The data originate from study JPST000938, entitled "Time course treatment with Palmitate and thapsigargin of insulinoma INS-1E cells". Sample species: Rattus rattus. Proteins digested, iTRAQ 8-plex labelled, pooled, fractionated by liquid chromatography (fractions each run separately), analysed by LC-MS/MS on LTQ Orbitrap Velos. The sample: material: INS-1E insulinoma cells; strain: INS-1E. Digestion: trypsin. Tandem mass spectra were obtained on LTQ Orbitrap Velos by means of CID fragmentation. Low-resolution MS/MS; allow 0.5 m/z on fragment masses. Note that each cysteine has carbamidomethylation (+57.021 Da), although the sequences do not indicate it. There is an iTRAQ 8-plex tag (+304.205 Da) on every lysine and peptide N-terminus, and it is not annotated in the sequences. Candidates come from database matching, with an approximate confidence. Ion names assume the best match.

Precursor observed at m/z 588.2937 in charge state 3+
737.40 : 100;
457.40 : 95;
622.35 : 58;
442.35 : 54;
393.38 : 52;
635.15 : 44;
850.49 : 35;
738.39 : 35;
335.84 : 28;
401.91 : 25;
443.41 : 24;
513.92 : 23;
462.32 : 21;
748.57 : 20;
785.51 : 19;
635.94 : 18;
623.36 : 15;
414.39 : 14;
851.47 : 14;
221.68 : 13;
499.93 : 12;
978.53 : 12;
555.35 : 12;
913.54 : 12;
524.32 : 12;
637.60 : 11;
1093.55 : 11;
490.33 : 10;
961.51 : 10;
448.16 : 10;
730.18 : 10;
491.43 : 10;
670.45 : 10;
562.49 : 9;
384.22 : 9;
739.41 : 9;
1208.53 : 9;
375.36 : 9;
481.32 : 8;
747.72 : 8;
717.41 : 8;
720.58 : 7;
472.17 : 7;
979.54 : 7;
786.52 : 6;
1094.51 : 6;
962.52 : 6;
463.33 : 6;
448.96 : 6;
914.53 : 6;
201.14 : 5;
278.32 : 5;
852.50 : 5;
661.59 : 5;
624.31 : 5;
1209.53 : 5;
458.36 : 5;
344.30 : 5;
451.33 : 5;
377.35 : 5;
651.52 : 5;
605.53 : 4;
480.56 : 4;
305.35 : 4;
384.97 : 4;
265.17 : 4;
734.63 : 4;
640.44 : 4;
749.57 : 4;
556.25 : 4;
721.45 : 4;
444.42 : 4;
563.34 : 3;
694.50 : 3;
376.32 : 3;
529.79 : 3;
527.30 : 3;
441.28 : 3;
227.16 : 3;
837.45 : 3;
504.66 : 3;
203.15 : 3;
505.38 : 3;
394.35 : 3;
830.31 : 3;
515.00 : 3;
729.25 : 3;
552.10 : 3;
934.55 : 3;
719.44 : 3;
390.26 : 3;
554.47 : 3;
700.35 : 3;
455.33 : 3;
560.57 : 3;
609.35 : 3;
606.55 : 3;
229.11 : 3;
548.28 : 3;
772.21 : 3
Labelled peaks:
m/z 221.68: b1 2+
m/z 335.84: b3 2+
m/z 375.36: y3
m/z 393.38: b4 2+
m/z 414.39: a1
m/z 442.35: b1
m/z 457.40: b5 2+
m/z 462.32: y4
m/z 463.33: y4 iso1
m/z 513.92: b6 2+
m/z 555.35: b2
m/z 556.25: b2 iso1
m/z 562.49: b7-H2O 2+
m/z 622.35: y5
m/z 623.36: y5 iso1
m/z 651.52: b8 2+
m/z 670.45: b3
m/z 737.40: y6
m/z 785.51: b4
m/z 786.52: b4 iso1
m/z 850.49: y7
m/z 851.47: y7 iso1
m/z 913.54: b5
m/z 914.53: b5 iso1
m/z 961.51: y8-NH3
m/z 962.52: y8-NH3 iso1
m/z 978.53: y8
m/z 979.54: y8 iso1
m/z 1093.55: y9
m/z 1094.51: y9 iso1
m/z 1208.53: y10
m/z 1209.53: y10 iso1
Plausible peptides:
1. HLDDQLDCSSLR (almost certain)
Chemical formula: C65[13C]7H119N22[15N]O26S
Calculated monoisotopic mass: 1761.8623 Da
Error: -1.7 ppm
Backbone bonds with an ion: 9 of 11
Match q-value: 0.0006
Precursor neutral mass: 1761.859 Da